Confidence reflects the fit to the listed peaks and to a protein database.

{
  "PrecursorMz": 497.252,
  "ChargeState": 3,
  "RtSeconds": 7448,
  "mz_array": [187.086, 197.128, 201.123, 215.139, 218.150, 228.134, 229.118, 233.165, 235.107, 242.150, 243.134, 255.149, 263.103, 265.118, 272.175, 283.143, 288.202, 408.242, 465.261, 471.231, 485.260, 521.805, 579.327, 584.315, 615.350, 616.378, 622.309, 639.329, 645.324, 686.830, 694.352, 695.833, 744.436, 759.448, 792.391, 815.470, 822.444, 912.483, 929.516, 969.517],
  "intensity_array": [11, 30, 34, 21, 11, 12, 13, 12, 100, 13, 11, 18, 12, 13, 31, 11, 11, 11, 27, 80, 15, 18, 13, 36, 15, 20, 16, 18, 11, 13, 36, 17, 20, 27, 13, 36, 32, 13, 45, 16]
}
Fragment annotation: {"y2-NH3": 201.123, "y14++": 695.833, "y14-H2O++": 686.830, "b3": 228.134, "y2": 218.150}
Best match: VAGMPLVEAAM[Oxidation]EGAK
Confidence: 55%
Other possibilities: VAGM[Oxidation]PLVEAAMEGAK (prob. 5%)
The peaks do not settle the modification site.
Likely also present: DFWLNAQEAIKR (3+), giving b2 263.103, y5 616.378, y6 744.436, y7 815.470, y8 929.516

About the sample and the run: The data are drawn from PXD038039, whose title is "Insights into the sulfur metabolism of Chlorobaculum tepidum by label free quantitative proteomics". Sampled organism(s): Chlorobaculum tepidum TLS. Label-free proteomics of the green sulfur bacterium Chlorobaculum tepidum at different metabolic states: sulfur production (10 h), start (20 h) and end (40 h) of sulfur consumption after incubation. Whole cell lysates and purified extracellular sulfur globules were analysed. Recorded for this sample: material: whole cell lysate; time: 40 hours post incubation. Enzymatic digestion was performed using trypsin. Note that fragmentation was by HCD.